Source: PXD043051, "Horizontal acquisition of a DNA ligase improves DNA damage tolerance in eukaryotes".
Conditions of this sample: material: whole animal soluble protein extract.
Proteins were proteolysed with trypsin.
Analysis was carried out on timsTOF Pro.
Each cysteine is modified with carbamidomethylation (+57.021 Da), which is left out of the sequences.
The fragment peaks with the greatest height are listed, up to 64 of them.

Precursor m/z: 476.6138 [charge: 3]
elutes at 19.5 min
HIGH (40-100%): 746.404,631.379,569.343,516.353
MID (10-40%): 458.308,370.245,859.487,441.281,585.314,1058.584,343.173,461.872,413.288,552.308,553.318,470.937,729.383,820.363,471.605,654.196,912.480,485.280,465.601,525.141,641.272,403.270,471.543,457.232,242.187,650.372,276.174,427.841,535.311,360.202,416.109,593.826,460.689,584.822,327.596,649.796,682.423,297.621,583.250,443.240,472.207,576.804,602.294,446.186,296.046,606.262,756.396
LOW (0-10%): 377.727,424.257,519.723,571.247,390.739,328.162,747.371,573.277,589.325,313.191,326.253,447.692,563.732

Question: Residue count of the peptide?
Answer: Length: 12 residues.

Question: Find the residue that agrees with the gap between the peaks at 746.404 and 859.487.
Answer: That is a gap of 113.083, so it matches leucine or isoleucine (L/I) (residue mass 113.084).

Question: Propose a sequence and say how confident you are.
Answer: KLQAQLDDLKQK 99%

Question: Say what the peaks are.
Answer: 403.270 y3+ +KQK, 516.353 y4+ +L, 631.379 y5+ +D, 746.404 y6+ +D, 859.487 y7+ +L, 1058.584 y9+ +AQ, 593.826 y10++ +Q, 650.372 y11++ +L, 242.187 b2+ +KL, 370.245 b3+ +Q, 441.281 b4+ +A, 569.343 b5+ +Q, 682.423 b6+ +L, 912.480 b8+ +DD, 729.383 y6-NH3+, 485.280 y8-H2O++, 584.822 y10-H2O++, 585.314 y10-NH3++, 424.257 b4-NH3+, 552.308 b5-NH3+, 413.288 a4+, 470.937 precursor-NH3+++, 328.162 int(QAQ), 457.232 int(LDDL), 472.207 int(QLDD)

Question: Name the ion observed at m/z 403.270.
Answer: At m/z 403.270: y3+, corresponding to the last 3 residues (KQK), charge 1+.

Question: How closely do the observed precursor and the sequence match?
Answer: Using the theoretical m/z of 476.6121, one obtains an error of +3.6 ppm.

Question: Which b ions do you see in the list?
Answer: b2, b3, b4, b5, b6 and b8.